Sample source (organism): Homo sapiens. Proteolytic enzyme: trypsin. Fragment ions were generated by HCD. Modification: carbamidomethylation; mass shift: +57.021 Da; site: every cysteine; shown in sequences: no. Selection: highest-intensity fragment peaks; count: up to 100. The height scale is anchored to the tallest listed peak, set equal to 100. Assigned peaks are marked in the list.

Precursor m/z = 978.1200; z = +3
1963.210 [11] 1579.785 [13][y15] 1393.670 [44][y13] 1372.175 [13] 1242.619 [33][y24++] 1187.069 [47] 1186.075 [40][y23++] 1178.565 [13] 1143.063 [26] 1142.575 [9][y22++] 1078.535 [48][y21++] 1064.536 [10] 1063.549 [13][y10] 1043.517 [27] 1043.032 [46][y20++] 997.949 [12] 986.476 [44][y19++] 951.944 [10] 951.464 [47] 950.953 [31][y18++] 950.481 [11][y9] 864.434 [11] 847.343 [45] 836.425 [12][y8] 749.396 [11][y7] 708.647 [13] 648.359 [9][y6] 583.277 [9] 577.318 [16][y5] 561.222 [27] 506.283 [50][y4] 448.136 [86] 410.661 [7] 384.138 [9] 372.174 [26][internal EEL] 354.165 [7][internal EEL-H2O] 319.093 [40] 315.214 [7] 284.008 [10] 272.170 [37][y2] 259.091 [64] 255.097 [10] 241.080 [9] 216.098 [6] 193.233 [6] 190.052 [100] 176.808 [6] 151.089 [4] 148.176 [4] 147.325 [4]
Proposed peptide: (+43.01)-M(+15.99)EELSQALASSFSVSQDLNSTAAPHPR
Estimated probability: 99%
Close rivals: none
Elemental formula: C122H194N36O46S; Backbone bonds with an ion: 17 of 26; From protein: Snurportin-1 (SNUPN, O95149); Organism: Homo sapiens; Precursor neutral mass: 2931.338 Da; Stretches of unproven order: M1-E3, S10-F12, S13-V14, S15-D17, P24-H25, P26-R27